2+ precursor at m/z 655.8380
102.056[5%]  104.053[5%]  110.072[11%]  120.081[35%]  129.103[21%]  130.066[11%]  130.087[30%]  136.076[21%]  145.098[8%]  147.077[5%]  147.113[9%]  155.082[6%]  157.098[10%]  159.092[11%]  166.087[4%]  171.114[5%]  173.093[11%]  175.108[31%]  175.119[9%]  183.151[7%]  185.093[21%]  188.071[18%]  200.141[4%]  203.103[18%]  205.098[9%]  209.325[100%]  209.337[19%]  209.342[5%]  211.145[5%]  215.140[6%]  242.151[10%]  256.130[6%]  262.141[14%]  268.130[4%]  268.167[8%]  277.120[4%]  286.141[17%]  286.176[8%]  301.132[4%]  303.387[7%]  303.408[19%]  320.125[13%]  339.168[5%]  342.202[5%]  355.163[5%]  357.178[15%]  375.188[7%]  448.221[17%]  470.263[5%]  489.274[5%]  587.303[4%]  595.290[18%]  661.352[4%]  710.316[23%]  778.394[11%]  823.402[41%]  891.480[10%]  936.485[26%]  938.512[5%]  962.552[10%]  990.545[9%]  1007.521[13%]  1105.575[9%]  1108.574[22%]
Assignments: 823.402 y6; 120.081 imm F; 175.108 a2; 130.087 y1-NH3; 936.485 y7; 710.316 y5; 1108.574 y9; 185.093 b2-H2O; 129.103 y1-H2O; 203.103 b2; 595.290 y4; 448.221 y3; 286.141 b3-H2O; 357.178 b4-H2O; 262.141 y2; 1007.521 y8; 173.093 int TA; 159.092 imm W; 147.113 y1; 286.176 int TAI; 145.098 int TA-CO; 268.167 int TAI-H2O; 375.188 b4; 155.082 int TA-H2O; 489.274 int ILDF; 470.263 b5-H2O; 342.202 int ILD
Top hit: TTTAILDFWDK [99%]
PTMs: none | Chemical formula: C61H91N13O19 | Calculated monoisotopic mass: 1309.6554 Da | Cleavage: one end was not made by the enzyme | Residues the ladder does not order: none

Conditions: The biological material was derived from Drosophila melanogaster. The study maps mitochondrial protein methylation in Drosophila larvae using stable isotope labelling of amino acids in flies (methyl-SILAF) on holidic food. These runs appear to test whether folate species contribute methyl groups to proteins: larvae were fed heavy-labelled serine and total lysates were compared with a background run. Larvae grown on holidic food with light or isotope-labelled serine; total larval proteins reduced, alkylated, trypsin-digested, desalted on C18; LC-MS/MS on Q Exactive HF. Proteolytic enzyme: trypsin. Fragmentation method: HCD.